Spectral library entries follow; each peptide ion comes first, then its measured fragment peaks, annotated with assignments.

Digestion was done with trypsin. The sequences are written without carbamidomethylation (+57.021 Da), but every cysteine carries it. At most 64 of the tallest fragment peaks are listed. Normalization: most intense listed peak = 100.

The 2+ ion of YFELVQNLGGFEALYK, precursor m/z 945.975
120.069 : 17,
120.078 : 19 = imm. F,
136.070 : 26,
177.099 : 9,
215.132 : 11,
243.095 : 9,
243.127 : 13,
277.112 : 11,
283.136 : 100 = a2,
292.139 : 9,
310.170 : 13 = y2,
311.124 : 56,
311.166 : 15,
342.180 : 23,
347.204 : 9,
390.206 : 9,
391.195 : 9,
395.200 : 9,
406.192 : 9,
410.210 : 13,
417.168 : 13,
423.248 : 13 = y3,
425.228 : 9,
440.178 : 74 = b3,
455.245 : 9,
461.234 : 11 = internal FEAL,
462.191 : 18,
494.279 : 32,
504.249 : 9,
508.233 : 13,
518.261 : 9,
525.267 : 18 = a4,
530.264 : 9,
553.261 : 33 = b4,
555.239 : 9,
557.279 : 9,
607.279 : 11,
623.333 : 28 = y5,
661.327 : 9 = y12-NH3^2,
729.314 : 13,
747.379 : 10,
781.379 : 6,
800.367 : 9,
827.406 : 20,
884.412 : 15,
884.461 : 49 = y8,
905.427 : 11,
913.420 : 7,
997.543 : 11 = y9,
998.528 : 7,
1076.512 : 9,
1094.540 : 11 = y10-NH3,
1111.565 : 32 = y10,
1112.550 : 13,
1199.543 : 11,
1222.603 : 42 = y11-NH3,
1239.644 : 13 = y11,
1239.705 : 9,
1240.667 : 24,
1251.638 : 9,
1338.743 : 13,
1339.701 : 15,
1451.821 : 9,
1452.791 : 13
Est. probability: 99%

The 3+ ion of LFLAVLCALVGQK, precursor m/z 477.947
86.101 : 17,
120.084 : 8,
133.045 : 15,
185.127 : 10 = internal LA,
185.165 : 8 = internal VL-CO,
204.083 : 6,
204.134 : 6,
213.158 : 10 = internal VL,
232.080 : 6,
233.165 : 30 = a2,
254.150 : 6,
258.145 : 6 = y2-NH3,
261.158 : 32 = b2,
274.120 : 7 = internal LC,
284.194 : 19 = internal LAV,
315.170 : 8 = y3-NH3,
317.213 : 9,
332.190 : 71 = y3,
345.155 : 9 = internal LCA,
374.242 : 12 = b3,
397.279 : 8 = internal LAVL,
399.253 : 8,
399.727 : 7,
404.250 : 17,
431.258 : 83 = y4,
431.282 : 16,
444.751 : 11 = y8^2,
445.275 : 38 = b4,
509.279 : 7,
514.304 : 12,
516.333 : 7,
517.327 : 25,
517.349 : 11,
518.339 : 7,
527.298 : 7,
544.321 : 22,
544.352 : 89 = b5,
545.290 : 11,
545.344 : 20,
558.360 : 11,
598.351 : 7 = y6-NH3,
613.377 : 6,
615.376 : 100 = y6,
616.421 : 6,
628.344 : 8,
630.423 : 6,
657.426 : 15,
657.433 : 8 = b6,
687.445 : 8,
688.438 : 8,
726.454 : 11,
727.388 : 7,
758.380 : 14 = y7-NH3,
774.481 : 10,
775.406 : 81,
775.413 : 11 = y7,
775.459 : 7,
777.397 : 7,
817.450 : 15 = b7,
888.456 : 17,
888.501 : 27 = b8,
889.488 : 12,
987.542 : 6 = y9,
1171.679 : 7 = y11
Est. probability: 99%

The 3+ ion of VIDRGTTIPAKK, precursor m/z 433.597
86.097 : 13 = imm. L/I,
86.111 : 9,
88.046 : 11,
129.107 : 19,
133.087 : 21,
147.121 : 11,
158.098 : 13,
177.112 : 19,
185.162 : 19 = a2,
213.159 : 13 = b2,
222.153 : 15 = y4^2,
275.210 : 17 = y2,
297.185 : 23,
315.203 : 13,
346.235 : 9,
371.239 : 9,
398.182 : 9,
415.255 : 76,
443.298 : 100 = y4,
443.331 : 13,
500.295 : 9,
541.303 : 9 = b5,
543.818 : 59 = y10^2,
556.375 : 13 = y5,
564.273 : 13,
600.362 : 39 = y11^2,
600.389 : 13,
616.333 : 13,
644.333 : 12,
679.282 : 13,
679.317 : 37,
686.352 : 13,
696.352 : 9,
699.375 : 24,
715.413 : 17 = a7,
725.399 : 44 = b7-H2O,
725.402 : 11,
743.368 : 18,
743.390 : 28,
743.418 : 65 = b7,
743.448 : 9,
757.421 : 13,
760.338 : 26,
761.364 : 9,
784.448 : 11,
812.428 : 9,
828.488 : 11,
830.325 : 11,
856.455 : 11,
856.508 : 13,
897.503 : 4,
925.524 : 9,
1053.618 : 6
Est. probability: 99%

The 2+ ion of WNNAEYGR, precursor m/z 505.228
70.065 : 4,
83.859 : 2,
95.485 : 2,
123.665 : 3,
129.370 : 2,
130.065 : 13,
132.081 : 17,
158.093 : 3 = y1-NH3,
159.092 : 100 = imm. W,
159.104 : 5,
160.076 : 3,
170.060 : 53,
175.119 : 4 = y1,
186.087 : 3 = internal NA,
187.087 : 11,
214.098 : 16,
222.166 : 3,
232.140 : 13 = y2,
239.081 : 3,
257.389 : 3,
284.102 : 30 = b2-NH3,
289.485 : 3,
301.127 : 8 = b2,
322.991 : 2,
381.119 : 4,
383.221 : 3,
395.203 : 36 = y3,
398.146 : 4 = b3-NH3,
524.246 : 14 = y4,
552.039 : 3,
595.283 : 21 = y5,
620.255 : 2,
709.327 : 27 = y6,
790.309 : 3,
806.338 : 6 = y7-NH3,
823.366 : 20 = y7
Est. probability: 99%